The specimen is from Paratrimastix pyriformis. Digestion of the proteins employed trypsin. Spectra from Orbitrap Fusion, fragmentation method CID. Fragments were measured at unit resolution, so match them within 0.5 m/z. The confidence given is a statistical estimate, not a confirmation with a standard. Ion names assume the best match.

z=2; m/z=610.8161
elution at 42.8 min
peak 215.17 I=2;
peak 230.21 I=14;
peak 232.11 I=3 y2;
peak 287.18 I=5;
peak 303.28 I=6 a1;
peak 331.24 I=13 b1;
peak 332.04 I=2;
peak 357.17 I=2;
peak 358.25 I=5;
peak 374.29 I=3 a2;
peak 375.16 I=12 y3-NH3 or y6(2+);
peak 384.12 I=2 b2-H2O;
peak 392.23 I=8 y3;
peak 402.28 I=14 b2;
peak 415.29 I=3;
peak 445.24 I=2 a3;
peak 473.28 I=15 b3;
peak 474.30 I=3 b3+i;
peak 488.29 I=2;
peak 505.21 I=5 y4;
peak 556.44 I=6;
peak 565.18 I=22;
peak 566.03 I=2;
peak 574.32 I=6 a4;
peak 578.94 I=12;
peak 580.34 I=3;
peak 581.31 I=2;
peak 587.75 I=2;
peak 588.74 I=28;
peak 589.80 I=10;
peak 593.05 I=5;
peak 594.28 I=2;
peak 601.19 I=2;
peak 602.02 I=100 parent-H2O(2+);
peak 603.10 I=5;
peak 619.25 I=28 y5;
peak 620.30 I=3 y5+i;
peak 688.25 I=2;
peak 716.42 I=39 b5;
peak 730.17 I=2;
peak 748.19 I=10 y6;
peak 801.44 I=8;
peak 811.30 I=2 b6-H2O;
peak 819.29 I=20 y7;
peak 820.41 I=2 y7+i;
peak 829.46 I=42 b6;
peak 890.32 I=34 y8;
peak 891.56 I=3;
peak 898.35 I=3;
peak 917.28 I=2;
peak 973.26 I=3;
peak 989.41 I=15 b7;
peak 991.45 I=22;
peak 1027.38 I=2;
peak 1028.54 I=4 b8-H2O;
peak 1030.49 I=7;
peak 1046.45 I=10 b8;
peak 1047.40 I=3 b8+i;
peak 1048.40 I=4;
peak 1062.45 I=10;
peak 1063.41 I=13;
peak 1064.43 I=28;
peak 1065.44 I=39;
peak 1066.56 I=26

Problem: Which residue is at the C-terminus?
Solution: R (arginine).

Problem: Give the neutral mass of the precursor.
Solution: 1219.618 Da, the result of (m/z minus 1.00728) times 2.

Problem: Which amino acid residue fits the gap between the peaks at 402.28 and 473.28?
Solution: A residue mass of 71.04, that of alanine (A), matches the observed gap of 71.00.

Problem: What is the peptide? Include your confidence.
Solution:
* [TMT6plex]-TAAENIC[Carbamidomethyl]GR: 0.99

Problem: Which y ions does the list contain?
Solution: y2, y3, y4, y5, y6, y7 and y8.

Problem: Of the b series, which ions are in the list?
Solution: b1, b2, b3, b5, b6, b7 and b8.